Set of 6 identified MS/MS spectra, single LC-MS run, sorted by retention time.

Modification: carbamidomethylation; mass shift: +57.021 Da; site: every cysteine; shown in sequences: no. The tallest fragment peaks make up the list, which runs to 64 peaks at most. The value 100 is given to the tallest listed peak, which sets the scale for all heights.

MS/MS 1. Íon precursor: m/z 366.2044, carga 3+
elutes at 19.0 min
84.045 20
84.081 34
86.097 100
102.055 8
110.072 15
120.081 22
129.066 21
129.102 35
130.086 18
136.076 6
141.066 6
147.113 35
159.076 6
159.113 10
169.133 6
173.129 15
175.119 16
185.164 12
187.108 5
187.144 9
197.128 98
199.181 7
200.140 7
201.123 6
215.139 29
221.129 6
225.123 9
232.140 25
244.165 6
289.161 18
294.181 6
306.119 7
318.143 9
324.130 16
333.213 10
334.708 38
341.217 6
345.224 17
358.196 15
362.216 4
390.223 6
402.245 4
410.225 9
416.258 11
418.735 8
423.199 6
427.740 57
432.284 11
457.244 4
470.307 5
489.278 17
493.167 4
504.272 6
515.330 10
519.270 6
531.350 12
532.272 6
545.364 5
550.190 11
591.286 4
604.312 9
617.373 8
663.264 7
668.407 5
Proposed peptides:
#1 EIGEHVVSVK - 99%
Calculated mass: 1095.5924 Da
Protein: Filamin (PSYICH_LOCUS4462, A0A9P0GBA2)
Measured neutral mass: 1095.591 Da
Annotated peaks:
84.045	imm E-H2O
84.081	imm K-NH3
86.097	imm L/I
102.055	a1
110.072	imm H
129.102	y1-H2O
130.086	y1-NH3
147.113	y1
215.139	a2
225.123	b2-H2O
306.119	internal GEH-H2O
324.130	internal GEH
333.213	y3
334.708	y6^2
390.223	y7-H2O^2
418.735	y8-H2O^2
423.199	internal GEHV
427.740	y8^2
432.284	y4
531.350	y5
668.407	y6

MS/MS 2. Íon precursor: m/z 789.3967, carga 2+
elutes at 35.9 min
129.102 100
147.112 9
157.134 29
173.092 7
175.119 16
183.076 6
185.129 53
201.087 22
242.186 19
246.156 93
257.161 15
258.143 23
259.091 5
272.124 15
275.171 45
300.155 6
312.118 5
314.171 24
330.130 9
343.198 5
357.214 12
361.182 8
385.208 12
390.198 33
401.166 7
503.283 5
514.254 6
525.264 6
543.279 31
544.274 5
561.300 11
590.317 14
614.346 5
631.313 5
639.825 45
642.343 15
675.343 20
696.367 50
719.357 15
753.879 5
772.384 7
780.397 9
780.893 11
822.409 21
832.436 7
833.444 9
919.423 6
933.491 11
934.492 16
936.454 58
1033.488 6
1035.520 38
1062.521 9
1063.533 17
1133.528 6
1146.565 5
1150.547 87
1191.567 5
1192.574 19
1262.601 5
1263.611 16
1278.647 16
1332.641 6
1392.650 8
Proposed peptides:
#1 ADIKDVNFNSLDAR - 99%
Calculated mass: 1576.7845 Da
Protein: Uncharacterized protein (PSYICH_LOCUS2143, A0A9P0CI49)
Measured neutral mass: 1576.779 Da
Annotated peaks:
175.119	y1
242.186	internal IK
246.156	y2
300.155	b3
343.198	internal KDV
357.214	internal DIK
361.182	y3
525.264	b5-H2O
543.279	b5
544.274	y5-NH3
561.300	y5
614.346	a6
631.313	y11-NH3^2
639.825	y11^2
642.343	b6
675.343	y6
696.367	y12^2
753.879	y13^2
780.397	prec-H2O^2
780.893	prec-H2O^2 13C
822.409	y7
919.423	y8-NH3
936.454	y8
1035.520	y9
1133.528	y10-NH3
1150.547	y10
1278.647	y11
1332.641	b12

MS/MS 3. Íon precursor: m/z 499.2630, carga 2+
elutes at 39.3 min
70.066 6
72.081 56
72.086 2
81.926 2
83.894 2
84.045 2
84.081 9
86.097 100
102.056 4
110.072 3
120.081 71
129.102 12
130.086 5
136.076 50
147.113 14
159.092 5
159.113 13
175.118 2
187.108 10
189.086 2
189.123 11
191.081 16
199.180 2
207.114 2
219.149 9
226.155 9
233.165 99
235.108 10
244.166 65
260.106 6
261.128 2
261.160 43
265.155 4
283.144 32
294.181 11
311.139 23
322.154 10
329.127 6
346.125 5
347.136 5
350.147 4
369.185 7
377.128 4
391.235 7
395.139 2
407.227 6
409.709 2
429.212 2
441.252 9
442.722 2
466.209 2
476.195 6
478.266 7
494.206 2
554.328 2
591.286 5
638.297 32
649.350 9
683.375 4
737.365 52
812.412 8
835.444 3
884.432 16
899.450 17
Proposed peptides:
#1 LFVCSFPK - 99%
Calculated mass: 996.5103 Da
Protein: TAR DNA-binding protein 43 (PSYICH_LOCUS3554, A0A9P0G6Y8)
Measured neutral mass: 996.511 Da
Annotated peaks:
70.066	imm P
72.081	imm V
84.081	imm K-NH3
86.097	imm L/I
120.081	imm F
129.102	y1-H2O
130.086	y1-NH3
147.113	y1
207.114	internal SF-CO
226.155	y2-H2O
233.165	a2
235.108	internal SF
244.166	y2
260.106	internal VC
261.160	b2
311.139	y5-NH3^2
329.127	internal VCS-H2O
347.136	internal VCS
369.185	y6^2
377.128	internal CSF-H2O
391.235	y3
395.139	internal CSF
442.722	y7^2
478.266	y4
494.206	internal FVCS
638.297	y5
737.365	y6
884.432	y7

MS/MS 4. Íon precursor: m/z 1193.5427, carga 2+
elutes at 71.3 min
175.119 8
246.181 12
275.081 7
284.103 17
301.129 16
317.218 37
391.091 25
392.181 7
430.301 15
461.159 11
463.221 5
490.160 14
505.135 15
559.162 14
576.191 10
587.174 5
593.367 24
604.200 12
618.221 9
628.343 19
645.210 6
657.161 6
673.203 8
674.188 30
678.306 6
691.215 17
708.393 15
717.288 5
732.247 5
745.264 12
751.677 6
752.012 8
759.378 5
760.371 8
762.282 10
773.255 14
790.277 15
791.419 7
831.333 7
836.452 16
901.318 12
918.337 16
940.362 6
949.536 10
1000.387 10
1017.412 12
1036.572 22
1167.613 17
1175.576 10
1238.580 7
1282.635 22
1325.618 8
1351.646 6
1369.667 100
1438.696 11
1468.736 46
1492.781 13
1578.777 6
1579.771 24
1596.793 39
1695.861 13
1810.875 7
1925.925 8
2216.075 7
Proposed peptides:
#1 WNCDDVQVSDMSLQDYIAVK - 99%
Calculated mass: 2385.0617 Da
Protein: Small ribosomal subunit protein uS7 domain-containing protein (PSYICH_LOCUS1263, A0A9P0CBT7)
Measured neutral mass: 2385.071 Da
Annotated peaks:
246.181	y2
275.081	internal NC
284.103	b2-NH3
301.129	b2
317.218	y3
391.091	internal CDD
392.181	internal DYI
430.301	y4
461.159	b3
463.221	internal DYIA
490.160	internal CDDV
505.135	internal NCDD
559.162	b4-NH3
576.191	b4
593.367	y5
673.203	b5-H2O
674.188	b5-NH3
691.215	b5
708.393	y6
762.282	a6
773.255	b6-NH3
790.277	b6
836.452	y7
901.318	b7-NH3
918.337	b7
949.536	y8
1000.387	b8-NH3
1017.412	b8
1036.572	y9
1167.613	y10
1282.635	y11
1351.646	y12-H2O
1369.667	y12
1468.736	y13
1578.777	y14-H2O
1579.771	y14-NH3
1596.793	y14
1695.861	y15
1810.875	y16
1925.925	y17

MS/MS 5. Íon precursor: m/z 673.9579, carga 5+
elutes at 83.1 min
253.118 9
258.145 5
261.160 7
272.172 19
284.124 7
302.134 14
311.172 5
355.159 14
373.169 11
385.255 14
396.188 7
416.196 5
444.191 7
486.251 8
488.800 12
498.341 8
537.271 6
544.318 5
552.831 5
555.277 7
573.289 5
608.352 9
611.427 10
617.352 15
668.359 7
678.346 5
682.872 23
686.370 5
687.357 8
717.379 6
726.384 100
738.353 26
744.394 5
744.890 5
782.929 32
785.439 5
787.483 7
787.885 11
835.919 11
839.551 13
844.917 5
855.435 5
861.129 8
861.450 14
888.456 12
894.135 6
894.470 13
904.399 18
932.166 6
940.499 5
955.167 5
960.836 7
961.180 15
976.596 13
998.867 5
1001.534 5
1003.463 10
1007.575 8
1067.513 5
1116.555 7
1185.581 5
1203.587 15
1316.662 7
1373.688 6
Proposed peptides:
#1 AETAISLVSTRDEISDLLSMEQHIDLIIPR - 99%
Calculated mass: 3364.7548 Da
Protein: Uncharacterized protein (PSYICH_LOCUS665, A0A9P0CKB1)
Measured neutral mass: 3364.753 Da
Annotated peaks:
272.172	y2
284.124	b3-H2O
302.134	b3
355.159	b4-H2O
373.169	b4
385.255	y3
486.251	b5
488.800	y8^2
498.341	y4
544.318	y9-NH3^2
552.831	y9^2
555.277	b6-H2O
573.289	b6
608.352	y10-H2O^2
611.427	y5
617.352	y10^2
668.359	b7-H2O
678.346	b13-H2O^2
682.872	y11^2
686.370	b7
687.357	b13^2
717.379	y12-H2O^2
726.384	y12^2
782.929	y13^2
785.439	b8
835.919	b16-H2O^2
844.917	b16^2
861.129	y22^3
888.456	y15-NH3^2
894.135	y23^3
894.470	y23^3 13C
940.499	y16^2
960.836	y25^3
976.596	y8
1001.534	b19^2
1373.688	b13

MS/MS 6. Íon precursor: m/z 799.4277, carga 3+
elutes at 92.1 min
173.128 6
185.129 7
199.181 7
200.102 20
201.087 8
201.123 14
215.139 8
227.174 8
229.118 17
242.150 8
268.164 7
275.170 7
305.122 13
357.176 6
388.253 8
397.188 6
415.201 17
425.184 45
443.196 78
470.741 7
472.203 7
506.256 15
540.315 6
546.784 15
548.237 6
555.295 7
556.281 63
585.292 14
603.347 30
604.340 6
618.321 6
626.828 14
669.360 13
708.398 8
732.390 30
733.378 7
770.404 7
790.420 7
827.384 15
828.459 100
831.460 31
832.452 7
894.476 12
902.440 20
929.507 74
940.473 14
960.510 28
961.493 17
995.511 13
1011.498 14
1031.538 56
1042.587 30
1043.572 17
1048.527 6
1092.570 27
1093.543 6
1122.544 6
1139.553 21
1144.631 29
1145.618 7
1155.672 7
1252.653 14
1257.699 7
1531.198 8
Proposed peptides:
#1 VEQDINQLAQLLAEVESQLQK - 99%
Calculated mass: 2395.2595 Da
Protein: Nucleoporin p58/p45 (PSYICH_LOCUS12075, A0A9P0D8Z7)
Measured neutral mass: 2395.261 Da
Annotated peaks:
201.123	a2
229.118	b2
275.170	y2
357.176	b3
388.253	y3
472.203	b4
585.292	b5
603.347	y5
732.390	y6
827.384	b7
831.460	y7
940.473	b8
960.510	y8
1011.498	b9
1031.538	y9
1122.544	b10-NH3
1139.553	b10
1144.631	y10
1252.653	b11
1257.699	y11

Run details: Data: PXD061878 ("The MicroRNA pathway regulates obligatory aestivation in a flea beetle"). The sample analysed here came from Psylliodes chrysocephalus. Sample details: material: whole body, adult females (pool of 4). Enzyme used for proteolysis: trypsin. Recorded with HCD fragmentation (instrument: Q Exactive).